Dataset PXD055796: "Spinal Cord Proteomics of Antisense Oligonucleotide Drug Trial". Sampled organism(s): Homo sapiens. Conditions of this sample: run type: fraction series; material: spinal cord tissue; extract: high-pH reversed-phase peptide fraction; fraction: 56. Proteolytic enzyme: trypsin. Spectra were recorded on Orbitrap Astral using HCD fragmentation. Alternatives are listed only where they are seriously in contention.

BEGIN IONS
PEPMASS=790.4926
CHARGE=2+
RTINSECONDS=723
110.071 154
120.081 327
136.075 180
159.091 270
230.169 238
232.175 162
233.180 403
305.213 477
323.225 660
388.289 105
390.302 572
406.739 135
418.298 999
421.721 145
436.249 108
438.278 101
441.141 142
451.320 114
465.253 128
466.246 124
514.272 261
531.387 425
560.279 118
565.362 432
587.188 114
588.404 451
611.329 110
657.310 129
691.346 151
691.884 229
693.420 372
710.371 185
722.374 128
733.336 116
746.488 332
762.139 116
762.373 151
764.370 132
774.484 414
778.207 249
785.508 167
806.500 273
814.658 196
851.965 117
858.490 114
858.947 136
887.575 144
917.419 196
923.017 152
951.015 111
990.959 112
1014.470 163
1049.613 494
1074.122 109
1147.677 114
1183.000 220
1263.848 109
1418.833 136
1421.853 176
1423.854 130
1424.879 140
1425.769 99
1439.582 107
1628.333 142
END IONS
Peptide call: [+304.2071]-LLGWIQNK[+304.2071]
Chance of being right: 0.99
Matched intensity: 41%
Bonds covered: 7 of 7
Precursor neutral mass: 1578.971 Da
Order taken from the database: none
Matched peaks: 451.320 -> y1; 565.362 -> y2; 693.420 -> y3; 806.500 -> y4; 1049.613 -> y6; 418.298 -> b1; 531.387 -> b2; 588.404 -> b3; 774.484 -> b4; 887.575 -> b5; 390.302 -> a1; 746.488 -> a4; 159.091 -> W immonium; 305.213 -> intact tag